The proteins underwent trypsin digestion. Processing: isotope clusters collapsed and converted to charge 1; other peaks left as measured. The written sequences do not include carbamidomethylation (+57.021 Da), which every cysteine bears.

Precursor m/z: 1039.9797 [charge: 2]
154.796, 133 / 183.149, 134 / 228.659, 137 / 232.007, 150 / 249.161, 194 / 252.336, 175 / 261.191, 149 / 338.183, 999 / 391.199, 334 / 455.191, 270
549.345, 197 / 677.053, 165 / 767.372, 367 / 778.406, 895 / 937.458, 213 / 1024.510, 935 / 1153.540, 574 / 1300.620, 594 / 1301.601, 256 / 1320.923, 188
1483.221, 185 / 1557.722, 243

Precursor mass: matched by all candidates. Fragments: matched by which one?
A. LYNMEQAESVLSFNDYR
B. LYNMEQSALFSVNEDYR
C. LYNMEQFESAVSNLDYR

C. How many b and y ions does each candidate match? 4 for A, 4 for B and 6 for C.

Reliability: confident, 99%
Labelled peaks: 338.183 = y2 +YR | 767.372 = y6 | 1024.510 = y9 +SAV | 1300.620 = y11 +FE | 1557.722 = y13 +EQ | 391.199 = b3 +LYN | 249.161 = a2